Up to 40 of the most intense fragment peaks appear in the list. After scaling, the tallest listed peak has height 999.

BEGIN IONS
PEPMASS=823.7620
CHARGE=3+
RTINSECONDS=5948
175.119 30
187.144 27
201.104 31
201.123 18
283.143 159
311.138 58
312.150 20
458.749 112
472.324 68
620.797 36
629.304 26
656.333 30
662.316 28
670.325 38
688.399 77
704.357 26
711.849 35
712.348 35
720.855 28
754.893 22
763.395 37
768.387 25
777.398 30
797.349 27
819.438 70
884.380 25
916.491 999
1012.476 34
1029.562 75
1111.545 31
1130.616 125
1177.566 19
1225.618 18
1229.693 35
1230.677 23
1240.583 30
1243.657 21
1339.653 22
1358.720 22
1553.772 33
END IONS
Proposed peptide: FYNDKESKVEVTIPMTDLALR (prob. 99%)
Mods: none
Elemental formula: C110H177N27O35S
Error: +0.8 ppm
Matched intensity: 87%
Bonds covered: 13 of 20
Protein: Ribosome hibernation promoting factor (hpf, A0ABM5M1D2)
Protein positions: 45-65
Protein's organism: Bacillus atrophaeus
Neutral mass: 2468.264 Da
Residues whose order the peaks leave open: F1-Y2, N3-E6, T16-D17, L18-L20
Fragment annotation: y(1) 175.119 | internal VT 201.123 | a(2) 283.143 | b(2) 311.138 | y(8)^2+ 458.749 | y(4) 472.324 | b(10)^2+ 620.797 | b(11)^2+ 670.325 | y(6) 688.399 | b(12)-H2O^2+ 711.849 | b(12)-NH3^2+ 712.348 | b(12)^2+ 720.855 | b(13)-H2O^2+ 768.387 | b(13)^2+ 777.398 | b(6) 797.349 | y(7) 819.438 | b(7) 884.380 | y(8) 916.491 | b(8) 1012.476 | y(9) 1029.562 | b(9) 1111.545 | y(10) 1130.616 | y(11) 1229.693 | b(10) 1240.583 | b(11) 1339.653 | y(12) 1358.720 | b(13) 1553.772

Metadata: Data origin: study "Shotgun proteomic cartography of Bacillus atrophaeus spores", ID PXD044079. This one is from Bacillus atrophaeus ATCC 9372. Sample conditions: strain: ATCC 9372; material: spores; extract: SDS-PAGE single band, trypsin digest. Proteolysis was carried out with trypsin. The instrument in this experiment was Q Exactive HF.